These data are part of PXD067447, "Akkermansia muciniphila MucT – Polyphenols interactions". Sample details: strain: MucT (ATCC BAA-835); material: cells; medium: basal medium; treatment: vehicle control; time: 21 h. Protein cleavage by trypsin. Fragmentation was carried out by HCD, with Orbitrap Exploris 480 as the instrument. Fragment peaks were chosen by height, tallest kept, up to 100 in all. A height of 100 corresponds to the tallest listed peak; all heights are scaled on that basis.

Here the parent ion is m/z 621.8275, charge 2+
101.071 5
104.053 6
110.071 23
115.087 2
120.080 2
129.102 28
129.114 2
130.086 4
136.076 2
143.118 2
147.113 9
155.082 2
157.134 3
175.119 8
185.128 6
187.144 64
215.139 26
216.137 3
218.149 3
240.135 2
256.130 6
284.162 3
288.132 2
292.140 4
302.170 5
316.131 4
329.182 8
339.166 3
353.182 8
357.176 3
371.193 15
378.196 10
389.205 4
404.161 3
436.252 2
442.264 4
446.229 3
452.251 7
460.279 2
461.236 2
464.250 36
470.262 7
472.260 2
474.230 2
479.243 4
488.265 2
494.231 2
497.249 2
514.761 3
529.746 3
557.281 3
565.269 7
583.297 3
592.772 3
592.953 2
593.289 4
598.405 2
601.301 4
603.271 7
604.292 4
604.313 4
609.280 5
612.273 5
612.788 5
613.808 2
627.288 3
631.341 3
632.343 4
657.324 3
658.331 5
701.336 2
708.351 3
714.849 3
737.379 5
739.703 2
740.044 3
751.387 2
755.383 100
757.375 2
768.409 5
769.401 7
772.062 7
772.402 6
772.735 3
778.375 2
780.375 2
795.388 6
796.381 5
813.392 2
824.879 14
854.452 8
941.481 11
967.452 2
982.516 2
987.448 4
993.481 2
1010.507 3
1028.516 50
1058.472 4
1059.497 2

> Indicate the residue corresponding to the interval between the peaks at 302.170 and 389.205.
The interval measures 87.035 and matches serine (S), residue mass 87.032.

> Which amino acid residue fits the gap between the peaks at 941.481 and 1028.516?
Measured gap 87.035 versus residue mass 87.032: a match to serine (S).

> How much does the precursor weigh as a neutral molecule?
(m/z − 1.00728) × 2 = 1241.640 Da.

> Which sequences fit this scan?
TLSSVPGHPGYK
Match confidence: 99%

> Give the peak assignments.
147.113 (y1); 464.250 (y4); 658.331 (y6); 755.383 (y7); 378.196 (y7^2+); 854.452 (y8); 941.481 (y9); 1028.516 (y10); 514.761 (y10^2+); 215.139 (b2); 302.170 (b3); 389.205 (b4); 129.102 (y1-H2O); 130.086 (y1-NH3); 1010.507 (y10-H2O); 284.162 (b3-H2O); 371.193 (b4-H2O); 470.262 (b5-H2O); 187.144 (a2); 155.082 (int. PG); 292.140 (int. PGH); 609.280 (int. PGHPGY); 110.071 (H immonium); 136.076 (Y immonium)